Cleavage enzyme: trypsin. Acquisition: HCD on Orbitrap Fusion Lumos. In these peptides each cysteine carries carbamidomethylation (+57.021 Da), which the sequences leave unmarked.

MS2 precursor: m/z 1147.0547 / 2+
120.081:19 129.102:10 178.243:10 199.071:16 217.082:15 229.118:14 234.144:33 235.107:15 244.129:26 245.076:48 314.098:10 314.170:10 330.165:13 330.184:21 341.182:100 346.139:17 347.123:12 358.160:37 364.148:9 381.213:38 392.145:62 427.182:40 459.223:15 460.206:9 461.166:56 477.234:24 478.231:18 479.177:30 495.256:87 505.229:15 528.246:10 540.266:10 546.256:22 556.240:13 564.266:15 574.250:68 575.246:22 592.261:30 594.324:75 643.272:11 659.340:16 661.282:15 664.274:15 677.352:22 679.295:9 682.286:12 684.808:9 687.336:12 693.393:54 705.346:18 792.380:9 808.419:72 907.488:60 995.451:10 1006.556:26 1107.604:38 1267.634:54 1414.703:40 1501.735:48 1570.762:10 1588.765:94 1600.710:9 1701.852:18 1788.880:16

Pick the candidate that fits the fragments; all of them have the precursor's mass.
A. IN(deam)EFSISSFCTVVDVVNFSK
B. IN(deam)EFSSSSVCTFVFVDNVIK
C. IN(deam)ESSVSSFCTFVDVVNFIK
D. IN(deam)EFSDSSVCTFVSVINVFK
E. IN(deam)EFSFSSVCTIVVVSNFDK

Candidate A. Number of matched b and y ions: 22 for A, 7 for B, 2 for C, 6 for D and 8 for E.

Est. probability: 0.98
Peak labels:
* 120.081 = imm(F)
* 129.102 = y1-18
* 217.082 = internal-N(deam)E-28
* 229.118 = b2
* 234.144 = y2
* 235.107 = internal-FS
* 245.076 = internal-N(deam)E
* 314.170 = internal-VVD
* 330.165 = a3
* 346.139 = internal-EFS-18
* 358.160 = b3
* 364.148 = internal-EFS
* 381.213 = y3
* 392.145 = internal-N(deam)EF
* 477.234 = a4
* 478.231 = y4-17
* 479.177 = internal-N(deam)EFS
* 495.256 = y4
* 505.229 = b4
* 564.266 = a5
* 574.250 = b5-18
* 592.261 = b5
* 594.324 = y5
* 677.352 = a6
* 687.336 = b6-18
* 693.393 = y6
* 705.346 = b6
* 792.380 = b7
* 808.419 = y7
* 907.488 = y8
* 1006.556 = y9
* 1107.604 = y10
* 1267.634 = y11
* 1414.703 = y12
* 1501.735 = y13
* 1570.762 = y14-18
* 1588.765 = y14
* 1600.710 = b14
* 1701.852 = y15
* 1788.880 = y16